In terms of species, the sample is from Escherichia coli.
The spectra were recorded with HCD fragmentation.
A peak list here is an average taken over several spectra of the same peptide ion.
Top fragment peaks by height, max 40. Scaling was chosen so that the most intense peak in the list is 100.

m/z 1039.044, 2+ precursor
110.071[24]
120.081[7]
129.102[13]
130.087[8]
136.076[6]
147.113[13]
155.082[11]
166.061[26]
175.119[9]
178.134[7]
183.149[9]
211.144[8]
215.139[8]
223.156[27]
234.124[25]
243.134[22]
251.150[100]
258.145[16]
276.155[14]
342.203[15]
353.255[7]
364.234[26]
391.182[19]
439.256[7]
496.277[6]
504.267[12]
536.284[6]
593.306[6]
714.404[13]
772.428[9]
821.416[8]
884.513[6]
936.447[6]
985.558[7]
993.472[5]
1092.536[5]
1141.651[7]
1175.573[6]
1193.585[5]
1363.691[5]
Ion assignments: 110.071 (Imm-H); 129.102 (y1-H2O); 130.087 (y1-NH3); 147.113 (y1); 155.082 (int. GP); 183.149 (int. PL-CO); 211.144 (int. PL); 215.139 (int. TI); 223.156 (a2); 251.150 (b2); 258.145 (y2-H2O); 276.155 (y2); 342.203 (int. LID); 364.234 (b3); 391.182 (y3); 439.256 (int. PLID); 504.267 (y4); 536.284 (b5); 593.306 (b6); 714.404 (y6); 821.416 (b8); 884.513 (y8); 936.447 (b9); 985.558 (y9); 993.472 (b10); 1092.536 (b11); 1141.651 (y11); 1175.573 (b12-H2O); 1193.585 (b12); 1363.691 (b14)
Candidate sequences:
1) LHIGDGLDN[+0.9840]GVTIGPLIDEK, probability 0.99
Modifications: deamidation on N9 | Calculated monoisotopic mass: 2076.0739 Da | Bonds covered: 14 of 19